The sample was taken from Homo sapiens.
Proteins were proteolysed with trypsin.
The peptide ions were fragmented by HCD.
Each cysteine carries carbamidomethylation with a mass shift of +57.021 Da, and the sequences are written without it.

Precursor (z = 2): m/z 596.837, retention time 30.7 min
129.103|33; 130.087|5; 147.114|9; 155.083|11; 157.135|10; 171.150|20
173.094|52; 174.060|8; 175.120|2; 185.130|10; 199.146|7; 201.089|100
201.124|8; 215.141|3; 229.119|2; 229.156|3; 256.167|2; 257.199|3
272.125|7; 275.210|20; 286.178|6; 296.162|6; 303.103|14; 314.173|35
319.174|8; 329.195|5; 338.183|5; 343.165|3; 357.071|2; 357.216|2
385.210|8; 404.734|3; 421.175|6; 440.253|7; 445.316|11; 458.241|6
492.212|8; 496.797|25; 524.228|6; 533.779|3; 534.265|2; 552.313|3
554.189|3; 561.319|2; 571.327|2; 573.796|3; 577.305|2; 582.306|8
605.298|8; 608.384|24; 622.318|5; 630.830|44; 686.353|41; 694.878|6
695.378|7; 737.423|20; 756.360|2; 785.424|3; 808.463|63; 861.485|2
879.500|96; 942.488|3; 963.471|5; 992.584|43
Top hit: AEIAAEYGIKK
Probability: 99%
Formula: C54H89N13O17; Explained intensity: 69%; Backbone bonds with an ion: 9 of 10; Protein match: Tigger transposable element-derived protein 4 (TIGD4, Q8IY51); Protein's organism: Homo sapiens; Neutral mass: 1191.659 Da; Stretches of unproven order: G8-I9
Peak identities: b2 at 201.089; y8 at 879.500; y7 at 808.463; a2 at 173.094; y9 at 992.584; b3 at 314.173; y1-H2O at 129.103; y9++ at 496.797; y5 at 608.384; y2 at 275.210; y6 at 737.423; y4 at 445.316; internal IA at 185.130; internal IA-CO at 157.135; y1 at 147.114; b4 at 385.210; internal AAE at 272.125; y8++ at 440.253; b3-H2O at 296.162; a3 at 286.178; internal AEYG at 421.175; y1-NH3 at 130.087; y2-H2O at 257.199; y10-H2O++ at 552.313; y7++ at 404.734; y8-H2O at 861.485; internal IAA at 256.167; y10++ at 561.319; a4 at 357.216